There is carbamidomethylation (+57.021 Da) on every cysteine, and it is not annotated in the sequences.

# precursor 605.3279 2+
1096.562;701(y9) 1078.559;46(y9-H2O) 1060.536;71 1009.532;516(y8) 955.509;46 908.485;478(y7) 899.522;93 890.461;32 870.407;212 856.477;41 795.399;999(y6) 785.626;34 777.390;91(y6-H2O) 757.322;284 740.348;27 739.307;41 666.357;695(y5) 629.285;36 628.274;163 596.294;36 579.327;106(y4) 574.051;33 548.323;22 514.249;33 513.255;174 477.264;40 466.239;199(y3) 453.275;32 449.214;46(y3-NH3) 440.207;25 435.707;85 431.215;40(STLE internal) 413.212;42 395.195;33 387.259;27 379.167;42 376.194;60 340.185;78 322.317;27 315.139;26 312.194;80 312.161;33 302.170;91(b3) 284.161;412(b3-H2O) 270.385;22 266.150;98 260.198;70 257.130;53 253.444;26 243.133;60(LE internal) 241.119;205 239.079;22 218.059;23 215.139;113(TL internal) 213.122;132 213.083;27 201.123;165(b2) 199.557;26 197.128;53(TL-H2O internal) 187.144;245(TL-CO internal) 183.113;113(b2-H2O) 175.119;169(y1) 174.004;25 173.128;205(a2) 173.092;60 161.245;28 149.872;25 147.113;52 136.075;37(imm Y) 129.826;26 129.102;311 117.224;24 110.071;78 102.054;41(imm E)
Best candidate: ISTLESIYQR
Certainty: 0.99
Modified residues: none | Molecular formula: C53H88N14O18 | Calculated monoisotopic mass: 1208.6401 Da | Bond coverage: 8 of 9 | Order taken from the database: Y8-Q9

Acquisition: The origin of the sample is Homo sapiens. The fragmentation method was HCD.